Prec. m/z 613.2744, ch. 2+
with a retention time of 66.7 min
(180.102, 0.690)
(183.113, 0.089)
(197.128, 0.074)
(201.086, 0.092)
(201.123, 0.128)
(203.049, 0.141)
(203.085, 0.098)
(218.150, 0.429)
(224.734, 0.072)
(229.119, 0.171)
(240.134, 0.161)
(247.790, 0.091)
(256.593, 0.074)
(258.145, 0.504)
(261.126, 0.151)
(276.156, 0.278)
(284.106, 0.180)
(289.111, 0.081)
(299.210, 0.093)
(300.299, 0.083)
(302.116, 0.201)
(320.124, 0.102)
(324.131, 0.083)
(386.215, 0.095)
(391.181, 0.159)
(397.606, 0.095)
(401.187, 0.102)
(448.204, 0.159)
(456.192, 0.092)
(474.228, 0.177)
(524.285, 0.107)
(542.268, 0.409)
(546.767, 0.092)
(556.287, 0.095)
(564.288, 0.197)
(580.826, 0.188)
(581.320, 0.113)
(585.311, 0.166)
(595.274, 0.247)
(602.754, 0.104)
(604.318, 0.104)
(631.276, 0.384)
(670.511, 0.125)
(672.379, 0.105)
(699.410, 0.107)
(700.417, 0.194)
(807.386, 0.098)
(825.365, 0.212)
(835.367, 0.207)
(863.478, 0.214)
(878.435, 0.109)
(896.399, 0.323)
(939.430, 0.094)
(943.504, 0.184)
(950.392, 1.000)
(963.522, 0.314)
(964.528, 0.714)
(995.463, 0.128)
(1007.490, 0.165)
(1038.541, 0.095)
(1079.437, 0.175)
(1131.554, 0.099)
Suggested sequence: M[+15.9949]T[-18.0106]VATEFGDEK
Assignment confidence: probable
Alternative assignments: n/a
Modified residues: oxidation on M1 and dehydration on T2 | Chemical formula: C52H80N12O20S | Calculated mass: 1224.5333 Da | Precursor error: +0.8 ppm | Bond coverage: 8 of 10 | Protein: Sulfide dehydrogenase, flavoprotein subunit (fccB-1, Q8KDN1) | Protein positions: 267-277 | Neutral mass: 1224.534 Da
Fragment ions: y2 (276.156) | y3 (391.181) | y4 (448.204) | y5 (595.274) | y7 (825.365) | y8 (896.399) | y9 (995.463) | b4 (401.187) | b6 (631.276) | b8 (835.367) | b9 (950.392) | b10 (1079.437) | y2-H2O (258.145) | a2 (203.085) | internal FGD (320.124)

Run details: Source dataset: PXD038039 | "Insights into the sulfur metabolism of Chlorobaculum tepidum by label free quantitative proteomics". The origin of the sample is Chlorobaculum tepidum TLS. Sample details: material: whole cell lysate; time: 20 hours post incubation. The proteins had been digested by trypsin. Fragmentation was done with HCD.